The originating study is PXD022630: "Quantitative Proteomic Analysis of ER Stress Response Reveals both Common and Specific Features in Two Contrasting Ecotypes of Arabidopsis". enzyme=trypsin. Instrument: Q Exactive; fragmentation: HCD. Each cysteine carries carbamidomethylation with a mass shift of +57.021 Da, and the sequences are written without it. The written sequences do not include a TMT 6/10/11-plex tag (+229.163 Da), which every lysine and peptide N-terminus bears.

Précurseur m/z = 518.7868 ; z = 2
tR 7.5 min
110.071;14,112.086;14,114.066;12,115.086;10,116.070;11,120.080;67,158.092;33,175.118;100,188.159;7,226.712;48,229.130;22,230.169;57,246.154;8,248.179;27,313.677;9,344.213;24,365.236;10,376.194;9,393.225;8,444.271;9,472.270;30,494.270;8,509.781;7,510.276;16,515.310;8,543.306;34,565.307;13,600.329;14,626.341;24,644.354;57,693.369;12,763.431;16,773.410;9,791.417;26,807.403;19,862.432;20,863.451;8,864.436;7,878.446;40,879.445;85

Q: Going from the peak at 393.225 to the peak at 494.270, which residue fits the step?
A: The residue matching the gap of 101.045 is threonine (T), residue mass 101.048.

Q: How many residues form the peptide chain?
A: The peptide is 7 residues long.

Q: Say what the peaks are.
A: y1+ 175.12, y2+ 246.15, y3+ 393.23, y4+ 494.27, y5+ 565.31, y6+ 693.37, b1+ 344.21, b2+ 472.27, b3+ 543.31, b4+ 644.35, b5+ 791.42, y1-NH3+ 158.09, y2-NH3+ 229.13, y3-NH3+ 376.19, b4-H2O+ 626.34, b5-H2O+ 773.41, a2+ 444.27, a3+ 515.31, a5+ 763.43, parent-H2O++ 509.78, parent-NH3++ 510.28, imm(R-NH3) 112.09, imm(F) 120.08, intact tag 230.17

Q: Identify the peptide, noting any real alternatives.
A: {"NQATFAR": "99%"}